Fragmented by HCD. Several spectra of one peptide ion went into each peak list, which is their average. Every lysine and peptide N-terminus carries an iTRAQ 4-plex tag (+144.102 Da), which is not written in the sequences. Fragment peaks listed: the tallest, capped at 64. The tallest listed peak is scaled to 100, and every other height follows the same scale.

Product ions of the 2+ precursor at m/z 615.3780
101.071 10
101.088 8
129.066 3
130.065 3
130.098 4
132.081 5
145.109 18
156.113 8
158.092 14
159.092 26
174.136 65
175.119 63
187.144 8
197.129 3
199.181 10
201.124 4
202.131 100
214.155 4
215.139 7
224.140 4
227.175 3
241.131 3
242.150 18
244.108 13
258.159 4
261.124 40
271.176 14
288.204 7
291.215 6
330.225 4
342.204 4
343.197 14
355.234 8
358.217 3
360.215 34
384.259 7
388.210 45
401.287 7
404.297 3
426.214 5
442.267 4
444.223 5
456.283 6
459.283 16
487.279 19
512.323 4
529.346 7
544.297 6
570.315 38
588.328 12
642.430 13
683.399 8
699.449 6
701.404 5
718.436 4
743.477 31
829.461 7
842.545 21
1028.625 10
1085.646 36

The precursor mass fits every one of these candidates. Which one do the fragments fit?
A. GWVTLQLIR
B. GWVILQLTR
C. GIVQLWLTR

GWVTLQLIR (A).

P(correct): 0.99
Interpreted peaks:
mz,ion
101.07,immonium Q
145.11,whole tag
158.09,y1-NH3
159.09,immonium W
174.14,a1
175.12,y1
187.14,int TL-CO
197.13,int TL-H2O
199.18,int LI-CO
201.12,int VT
202.13,b1
214.16,int LQ-CO
215.14,int TL
227.18,int LI
242.15,int LQ
271.18,y2-NH3
288.20,y2
343.20,int TLQ
355.23,int LQL
360.22,a2
384.26,y3-NH3
388.21,b2
401.29,y3
442.27,int VTLQ
456.28,int TLQL
459.28,a3
487.28,b3
512.32,y4-NH3
529.35,y4
570.32,b4-H2O
588.33,b4
642.43,y5
683.40,b5-H2O
701.40,b5
743.48,y6
829.46,b6
842.55,y7
1028.63,y8